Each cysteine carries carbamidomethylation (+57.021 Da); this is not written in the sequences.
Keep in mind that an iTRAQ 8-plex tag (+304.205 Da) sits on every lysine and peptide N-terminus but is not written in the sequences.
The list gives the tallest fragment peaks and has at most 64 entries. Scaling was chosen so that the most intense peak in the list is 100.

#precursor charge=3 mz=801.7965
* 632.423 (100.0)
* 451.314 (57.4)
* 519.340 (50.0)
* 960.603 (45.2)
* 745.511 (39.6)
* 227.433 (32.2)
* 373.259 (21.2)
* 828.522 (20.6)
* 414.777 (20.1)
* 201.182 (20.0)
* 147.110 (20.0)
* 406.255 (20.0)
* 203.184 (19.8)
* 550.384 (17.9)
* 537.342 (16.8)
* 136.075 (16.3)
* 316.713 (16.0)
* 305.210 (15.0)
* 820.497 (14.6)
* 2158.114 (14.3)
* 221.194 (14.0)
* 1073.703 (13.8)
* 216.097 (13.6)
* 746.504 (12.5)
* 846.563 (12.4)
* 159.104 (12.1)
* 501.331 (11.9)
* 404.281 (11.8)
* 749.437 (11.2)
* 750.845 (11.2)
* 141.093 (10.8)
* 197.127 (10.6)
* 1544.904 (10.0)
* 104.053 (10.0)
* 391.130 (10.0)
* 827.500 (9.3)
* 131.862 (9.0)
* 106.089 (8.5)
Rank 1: TILITNLLSGMDYNVK
Probability: 99%
Modified residues: only the fixed ones | Formula: C94[13C]14H183N25[15N]2O31S | Theoretical neutral mass: 2402.3704 Da | Mass error: -1.2 ppm | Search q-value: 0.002
Labelled peaks:
| m/z | ion |
|---|---|
| 451.314 | y1 |
| 550.384 | y2 |
| 827.500 | y4 |
| 406.255 | b1 |
| 519.340 | b2 |
| 632.423 | b3 |
| 745.511 | b4 |
| 846.563 | b5 |
| 960.603 | b6 |
| 1073.703 | b7 |
| 501.331 | b2-H2O |
| 216.097 | TN internal |
| 104.053 | imm M |
| 136.075 | imm Y |
| 305.210 | cleaved tag |

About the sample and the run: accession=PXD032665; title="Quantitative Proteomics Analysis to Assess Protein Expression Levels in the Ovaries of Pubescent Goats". Species sampled: Capra hircus. The sample: strain: Anhui white goat; material: ovary; itraq mix: prepubertal and pubertal ovaries. The proteins underwent trypsin digestion. The instrument in this experiment was Q Exactive HF.